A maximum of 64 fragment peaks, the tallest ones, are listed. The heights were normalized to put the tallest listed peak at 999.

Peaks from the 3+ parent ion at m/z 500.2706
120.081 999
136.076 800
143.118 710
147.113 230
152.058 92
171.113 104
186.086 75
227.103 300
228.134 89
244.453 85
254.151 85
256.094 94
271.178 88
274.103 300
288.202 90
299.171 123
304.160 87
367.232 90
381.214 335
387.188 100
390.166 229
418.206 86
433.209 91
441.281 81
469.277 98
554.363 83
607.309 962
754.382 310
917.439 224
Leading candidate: GLAGGLLYFPEYAK (99%)
Modifications: none
Chemical formula: C73H107N15O19
Share of listed intensity explained: 83%
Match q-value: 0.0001
Protein: Choloylglycine hydrolase family protein (BruAb1_1463, Q57C43)
Taxon: Brucella abortus
Precursor neutral mass: 1497.790 Da
Residues whose order the peaks leave open: G1-L2, A3-G4, G5-L6, P10-E11, Y12-A13
Annotated peaks: 147.113 [y1+]; 381.214 [y3+]; 607.309 [y5+]; 304.160 [y5++]; 754.382 [y6+]; 917.439 [y7+]; 171.113 [b2+]; 299.171 [b4+]; 469.277 [b6+]; 143.118 [a2+]; 271.178 [a4+]; 441.281 [a6+]; 186.086 [int. AGG]; 227.103 [int. PE]; 228.134 [int. GGL]; 390.166 [int. PEY]; 120.081 [imm(F)]; 136.076 [imm(Y)]

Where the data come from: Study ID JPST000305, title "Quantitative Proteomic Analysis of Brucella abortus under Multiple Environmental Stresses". Organism of origin: Brucella abortus. The digesting enzyme was trypsin. The instrument in this experiment was Q Exactive.